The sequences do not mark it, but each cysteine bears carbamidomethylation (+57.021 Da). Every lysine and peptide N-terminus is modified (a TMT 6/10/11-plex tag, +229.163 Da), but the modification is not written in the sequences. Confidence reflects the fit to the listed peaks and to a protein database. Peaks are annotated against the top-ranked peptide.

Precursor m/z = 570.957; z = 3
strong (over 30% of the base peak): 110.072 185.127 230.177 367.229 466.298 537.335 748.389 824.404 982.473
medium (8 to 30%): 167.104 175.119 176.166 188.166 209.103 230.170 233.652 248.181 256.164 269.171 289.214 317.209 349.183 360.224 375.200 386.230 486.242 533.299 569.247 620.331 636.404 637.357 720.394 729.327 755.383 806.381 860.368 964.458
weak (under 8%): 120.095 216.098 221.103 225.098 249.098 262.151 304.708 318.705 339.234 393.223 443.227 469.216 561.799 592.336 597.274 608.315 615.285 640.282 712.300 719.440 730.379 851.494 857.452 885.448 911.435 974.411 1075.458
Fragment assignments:
- 110.072: H immonium
- 175.119: y1
- 216.098: int(TN)
- 225.098: int(HS)
- 230.170: intact tag
- 233.652: b2^2
- 262.151: y2
- 269.171: b3^2
- 318.705: b4^2
- 339.234: a1
- 349.183: y3
- 360.224: b5-H2O^2
- 367.229: b1
- 466.298: b2
- 469.216: y4-NH3
- 486.242: y4
- 537.335: b3
- 597.274: y5-H2O
- 615.285: y5
- 636.404: b4
- 712.300: y6-NH3
- 719.440: b5-H2O
- 729.327: y6
- 851.494: b6
- 860.368: y7
- 974.411: y8
- 1075.458: y9
Likeliest peptide: HVAVTNMNEHSSR
Confidence: 0.99
Chemical formula: C67[13C]4H116N23[15N]O23S; Matched intensity: 44%; Bonds covered: 12 of 12; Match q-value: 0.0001; Precursor neutral mass: 1709.849 Da; Residues whose order the peaks leave open: none

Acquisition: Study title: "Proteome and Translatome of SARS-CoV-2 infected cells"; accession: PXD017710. The sample derives from Homo sapiens. Recorded for this sample: run type: fraction series; material: cells; fraction: 8. The digest was prepared with trypsin. Tandem mass spectra were obtained on Q Exactive HF by means of HCD fragmentation.